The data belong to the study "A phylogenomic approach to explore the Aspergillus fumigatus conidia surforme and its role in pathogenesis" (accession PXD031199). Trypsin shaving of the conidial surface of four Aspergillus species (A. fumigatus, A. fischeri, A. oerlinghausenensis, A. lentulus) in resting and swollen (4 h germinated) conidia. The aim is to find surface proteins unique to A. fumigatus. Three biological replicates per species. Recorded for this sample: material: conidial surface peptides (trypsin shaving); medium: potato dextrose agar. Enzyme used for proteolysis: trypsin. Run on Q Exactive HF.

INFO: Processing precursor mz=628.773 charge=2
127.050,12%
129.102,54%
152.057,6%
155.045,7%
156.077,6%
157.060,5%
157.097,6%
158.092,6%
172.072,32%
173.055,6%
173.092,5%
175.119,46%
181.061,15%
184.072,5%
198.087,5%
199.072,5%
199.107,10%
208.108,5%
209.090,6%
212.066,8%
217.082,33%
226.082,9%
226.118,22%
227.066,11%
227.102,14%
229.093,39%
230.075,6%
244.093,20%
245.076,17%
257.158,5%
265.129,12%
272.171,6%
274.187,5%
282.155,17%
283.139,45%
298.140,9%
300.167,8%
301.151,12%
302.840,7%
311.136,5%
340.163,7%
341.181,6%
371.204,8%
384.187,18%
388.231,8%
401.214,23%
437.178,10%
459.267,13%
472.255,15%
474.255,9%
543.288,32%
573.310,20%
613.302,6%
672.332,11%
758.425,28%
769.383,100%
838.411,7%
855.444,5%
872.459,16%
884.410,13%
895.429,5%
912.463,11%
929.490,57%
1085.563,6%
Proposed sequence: DEQDPEAAPER (99%)
Modified residues: none
Molecular formula: C50H77N15O23
Explained intensity: 34%
Cleavage: one end was not made by the enzyme
Labelled peaks:
769.383 → y7
175.119 → y1
217.082 → a2
543.288 → y5
401.214 → y3
384.187 → y3-17
245.076 → b2
472.255 → y4
884.410 → y8
227.066 → b2-18
672.332 → y6
298.140 → internal-PEA
158.092 → y1-17